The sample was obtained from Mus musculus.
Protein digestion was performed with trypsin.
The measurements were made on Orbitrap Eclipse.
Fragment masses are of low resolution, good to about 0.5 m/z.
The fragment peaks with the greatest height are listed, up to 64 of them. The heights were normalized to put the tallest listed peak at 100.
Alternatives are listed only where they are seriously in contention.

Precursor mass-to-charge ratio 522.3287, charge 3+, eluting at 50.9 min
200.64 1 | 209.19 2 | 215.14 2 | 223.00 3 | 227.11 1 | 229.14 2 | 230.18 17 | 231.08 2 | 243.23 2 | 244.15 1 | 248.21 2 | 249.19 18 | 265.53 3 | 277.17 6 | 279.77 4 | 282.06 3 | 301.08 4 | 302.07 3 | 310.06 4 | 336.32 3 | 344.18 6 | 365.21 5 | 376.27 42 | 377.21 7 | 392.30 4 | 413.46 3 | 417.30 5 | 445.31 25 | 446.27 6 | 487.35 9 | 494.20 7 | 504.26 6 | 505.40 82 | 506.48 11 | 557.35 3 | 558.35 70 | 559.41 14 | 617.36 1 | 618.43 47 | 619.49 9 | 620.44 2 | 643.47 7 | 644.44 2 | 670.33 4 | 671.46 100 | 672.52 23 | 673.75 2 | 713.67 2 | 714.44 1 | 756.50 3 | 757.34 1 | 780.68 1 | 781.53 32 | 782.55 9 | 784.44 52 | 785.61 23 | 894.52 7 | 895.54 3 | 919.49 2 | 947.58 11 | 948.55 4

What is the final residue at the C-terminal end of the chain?
K = lysine.

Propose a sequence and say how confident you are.
(tmt)-NTLIIYLEK(tmt) - 0.99

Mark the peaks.
336.32 → b4²⁺
344.18 → b1
376.27 → y1
377.21 → y1 M+1
417.30 → a2
445.31 → b2
446.27 → b2 M+1
487.35 → y2-H2O
504.26 → y6²⁺
505.40 → y2
506.48 → y2 M+1
558.35 → b3
559.41 → b3 M+1
618.43 → y3
619.49 → y3 M+1
671.46 → b4
672.52 → b4 M+1
781.53 → y4
782.55 → y4 M+1
784.44 → b5
785.61 → b5 M+1
894.52 → y5
895.54 → y5 M+1
947.58 → b6
948.55 → b6 M+1

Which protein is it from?
Complement C3 (C3, P01027), residues 1442 to 1450.

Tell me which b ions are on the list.
b1, b2, b3, b4, b5 and b6.